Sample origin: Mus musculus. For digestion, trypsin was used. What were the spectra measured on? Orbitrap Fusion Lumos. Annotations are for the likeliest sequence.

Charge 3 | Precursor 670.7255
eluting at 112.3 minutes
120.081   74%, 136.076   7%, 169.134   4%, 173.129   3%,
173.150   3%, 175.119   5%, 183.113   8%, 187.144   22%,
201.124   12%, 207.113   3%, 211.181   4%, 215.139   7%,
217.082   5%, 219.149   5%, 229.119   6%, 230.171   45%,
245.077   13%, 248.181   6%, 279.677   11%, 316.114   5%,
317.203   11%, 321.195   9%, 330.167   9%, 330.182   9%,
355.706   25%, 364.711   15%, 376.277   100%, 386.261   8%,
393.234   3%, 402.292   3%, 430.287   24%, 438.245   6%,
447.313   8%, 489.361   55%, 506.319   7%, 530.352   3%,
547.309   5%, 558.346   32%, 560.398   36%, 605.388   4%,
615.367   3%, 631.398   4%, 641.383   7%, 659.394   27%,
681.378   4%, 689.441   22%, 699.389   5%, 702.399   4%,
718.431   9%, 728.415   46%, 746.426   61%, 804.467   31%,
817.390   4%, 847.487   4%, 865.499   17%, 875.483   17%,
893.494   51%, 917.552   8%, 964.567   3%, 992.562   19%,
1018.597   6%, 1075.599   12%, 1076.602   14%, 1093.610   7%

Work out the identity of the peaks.
mz,ion
120.08,immonium F
173.13,int(VT-CO)
183.11,int(VT-H2O)
187.14,int(TL-CO)
201.12,int(VT)
215.14,int(TL)
217.08,int(DE-CO)
229.12,int(LD)
230.17,tag ion
245.08,int(DE)
316.11,int(DEA)
317.20,b1
330.17,int(TLD)
376.28,y1
402.29,a2
430.29,b2
489.36,y2
530.35,a3
558.35,b3
560.40,y3
631.40,a4
641.38,b4-H2O
659.39,b4
689.44,y4
718.43,a5
728.42,b5-H2O
746.43,b5
804.47,y5
847.49,y13 2+
865.50,a6
875.48,b6-H2O
893.49,b6
917.55,y6
964.57,a7
992.56,b7
1018.60,y7
1075.60,b8-H2O
1076.60,b8-H2O isotope
1093.61,b8

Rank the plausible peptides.
1. [TMT6plex]-SLQTSFVTLDEAIK[TMT6plex] - 0.99

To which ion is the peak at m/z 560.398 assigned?
The peak at m/z 560.398 comes from y3, that is, the last 3 residues (AIK), charge 1+.

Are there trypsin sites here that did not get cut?
Count: 0.

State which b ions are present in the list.
b1, b2, b3, b4, b5, b6, b7 and b8.